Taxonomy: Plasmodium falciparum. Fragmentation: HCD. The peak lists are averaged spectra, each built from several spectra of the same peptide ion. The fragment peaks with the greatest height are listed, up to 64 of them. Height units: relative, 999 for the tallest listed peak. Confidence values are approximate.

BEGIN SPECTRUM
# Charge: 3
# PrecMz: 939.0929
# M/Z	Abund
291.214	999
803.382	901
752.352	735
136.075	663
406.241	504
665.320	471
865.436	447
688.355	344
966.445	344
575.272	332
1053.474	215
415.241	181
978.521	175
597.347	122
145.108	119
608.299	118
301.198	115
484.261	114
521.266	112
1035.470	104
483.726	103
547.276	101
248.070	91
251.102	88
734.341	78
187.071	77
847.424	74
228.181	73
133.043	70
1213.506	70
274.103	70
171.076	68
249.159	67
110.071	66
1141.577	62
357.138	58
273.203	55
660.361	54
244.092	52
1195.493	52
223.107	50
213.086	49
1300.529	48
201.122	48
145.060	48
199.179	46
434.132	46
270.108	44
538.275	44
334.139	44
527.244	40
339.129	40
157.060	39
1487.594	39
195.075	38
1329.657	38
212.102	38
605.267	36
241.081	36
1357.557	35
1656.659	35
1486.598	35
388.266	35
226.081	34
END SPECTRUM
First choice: [+144.1021]-GVNC[+57.0215]IDYSC[+57.0215]SGETSYIISGSDDK[+144.1021]
Reliability: very high
Could also be: n/a
PTMs: an iTRAQ 4-plex tag on the N-terminus, carbamidomethylation on C4, carbamidomethylation on C9 and an iTRAQ 4-plex tag on K23 | Molecular formula: C111[13C]6H183N29[15N]2O45S2 | Calculated monoisotopic mass: 2814.2568 Da | Backbone bonds with an ion: 20 of 22 | Residues the ladder does not order: G1-V2, T13-S14
Assignments: y1 291.21 | b6 803.38 | y6 752.35 | Y immonium 136.08 | y2 406.24 | y5 665.32 | y7 865.44 | b5 688.36 | b7 966.45 | b4 575.27 | b8 1053.47 | b3 415.24 | y8 978.52 | tag ion 145.11 | y4 608.30 | b2 301.20 | y3 521.27 | b8-H2O 1035.47 | a4 547.28 | internal-SC[+57.0215] 248.07 | internal-YS 251.10 | y6-H2O 734.34 | internal-GE 187.07 | y7-H2O 847.42 | C(cam) immonium 133.04 | b9 1213.51 | internal-SGE 274.10 | y9 1141.58 | a2 273.20 | a5 660.36 | b9-H2O 1195.49 | internal-YS-CO 223.11 | b10 1300.53 | internal-IS 201.12 | internal-SG 145.06 | internal-C[+57.0215]SGE 434.13 | b12 M+1 1487.59 | y11 1329.66 | b11 1357.56 | b14-H2O 1656.66 | b12 1486.60